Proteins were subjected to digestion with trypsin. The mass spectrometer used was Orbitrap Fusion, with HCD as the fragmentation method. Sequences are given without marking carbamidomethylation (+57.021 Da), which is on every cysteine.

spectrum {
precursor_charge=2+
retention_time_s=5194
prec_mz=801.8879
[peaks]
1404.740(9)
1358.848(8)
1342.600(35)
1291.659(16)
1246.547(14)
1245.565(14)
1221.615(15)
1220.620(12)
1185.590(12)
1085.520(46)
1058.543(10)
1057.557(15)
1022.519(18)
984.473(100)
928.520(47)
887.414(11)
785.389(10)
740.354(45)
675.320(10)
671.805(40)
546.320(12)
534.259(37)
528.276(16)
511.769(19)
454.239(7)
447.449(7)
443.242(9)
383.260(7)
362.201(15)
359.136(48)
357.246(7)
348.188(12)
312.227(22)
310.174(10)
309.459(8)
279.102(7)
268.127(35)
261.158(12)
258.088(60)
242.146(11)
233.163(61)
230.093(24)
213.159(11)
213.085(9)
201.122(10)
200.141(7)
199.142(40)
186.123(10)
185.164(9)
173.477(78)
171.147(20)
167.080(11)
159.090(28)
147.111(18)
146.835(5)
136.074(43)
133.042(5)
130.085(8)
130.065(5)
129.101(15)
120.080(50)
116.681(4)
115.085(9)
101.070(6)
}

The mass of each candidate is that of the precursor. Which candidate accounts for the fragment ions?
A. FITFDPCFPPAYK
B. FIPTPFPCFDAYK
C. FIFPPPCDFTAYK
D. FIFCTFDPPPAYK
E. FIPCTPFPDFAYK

Option: E; peptide: FIPCTPFPDFAYK. How many b and y ions match? 6 for A, 6 for B, 5 for C, 5 for D and 10 for E.

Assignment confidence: 99%
Peak identities:
* 147.111 = y1
* 310.174 = y2
* 528.276 = y4
* 740.354 = y6
* 887.414 = y7
* 984.473 = y8
* 1085.520 = y9
* 1342.600 = y11
* 671.805 = y11 2+
* 261.158 = b2
* 129.101 = y1-H2O
* 130.085 = y1-NH3
* 534.259 = y9-H2O 2+
* 233.163 = a2
* 213.085 = PD internal
* 230.093 = PC-CO internal
* 258.088 = PC internal
* 359.136 = PCT internal
* 120.080 = imm. F
* 133.042 = imm. C(cam)
* 136.074 = imm. Y